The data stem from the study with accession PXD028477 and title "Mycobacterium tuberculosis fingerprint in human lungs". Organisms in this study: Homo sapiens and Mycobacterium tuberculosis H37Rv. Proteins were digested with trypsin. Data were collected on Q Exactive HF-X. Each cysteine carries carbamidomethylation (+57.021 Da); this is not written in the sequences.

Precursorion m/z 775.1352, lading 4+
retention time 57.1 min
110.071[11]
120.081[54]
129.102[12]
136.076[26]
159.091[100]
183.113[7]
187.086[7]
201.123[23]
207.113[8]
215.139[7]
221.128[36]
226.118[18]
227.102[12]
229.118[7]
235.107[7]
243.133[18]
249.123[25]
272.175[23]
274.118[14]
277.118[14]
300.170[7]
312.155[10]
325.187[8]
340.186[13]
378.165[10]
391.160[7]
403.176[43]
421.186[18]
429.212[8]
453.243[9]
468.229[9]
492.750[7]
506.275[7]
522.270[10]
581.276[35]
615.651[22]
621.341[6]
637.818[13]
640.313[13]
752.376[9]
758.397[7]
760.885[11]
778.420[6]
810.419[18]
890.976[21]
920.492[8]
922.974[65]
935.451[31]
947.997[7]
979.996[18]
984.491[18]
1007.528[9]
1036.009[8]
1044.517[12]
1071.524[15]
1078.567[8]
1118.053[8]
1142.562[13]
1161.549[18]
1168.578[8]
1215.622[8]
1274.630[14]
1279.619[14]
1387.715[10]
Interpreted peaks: y_4 at 522.270, y_5 at 621.341, y_6 at 758.397, y_8 at 984.491, y_8(2+) at 492.750, y_9 at 1071.524, y_10 at 1142.562, y_11 at 1279.619, y_11(2+) at 640.313, y_13(2+) at 760.885, y_14(2+) at 810.419, y_16(2+) at 922.974, y_16(3+) at 615.651, y_17(2+) at 979.996, y_18(2+) at 1044.517, y_19(2+) at 1118.053, y_20(2+) at 1168.578, b_2 at 235.107, b_3 at 421.186, y_8-CH4SO at 920.492, y_9-CH4SO at 1007.528, y_10-CH4SO at 1078.567, y_11-CH4SO at 1215.622, y_13-NH3(2+) at 752.376, y_14-CH4SO(2+) at 778.420, y_16-CH4SO(2+) at 890.976, y_17-CH4SO(2+) at 947.997, y_18-NH3(2+) at 1036.009, b_3-H2O at 403.176, a_2 at 207.113, int(VT-H2O) at 183.113, int(VT) at 201.123, int(IE-CO) at 215.139, int(TF-CO) at 221.128, int(PQ) at 226.118, int(PE) at 227.102, int(EV) at 229.118, int(IE) at 243.133, int(TF) at 249.123, int(WI-CO) at 272.175, int(SW) at 274.118, int(FE) at 277.118, int(WI) at 300.170, int(PQV) at 325.187, int(TFE) at 378.165, int(FEN) at 391.160, int(WIE) at 429.212, int(PQVQ) at 453.243, imm(H) at 110.071, imm(F) at 120.081, imm(W) at 159.091
Hits:
1. FSWIEVTFENPQVQIHASPEHVVM(+15.99)TR (prob. 99%)
Modifications: oxidation on M24
Elemental formula: C140H209N37O41S
Monoisotopic mass: 3096.5127 Da
Explained intensity: 81%
Bonds covered: 16 of 25
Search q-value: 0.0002
Organism: Bos taurus
Precursor neutral mass: 3096.512 Da
Order not fixed by the main ion series: F1-S2, I4-V6, P11-Q12, Q14-I15, P19-E20, V23-R26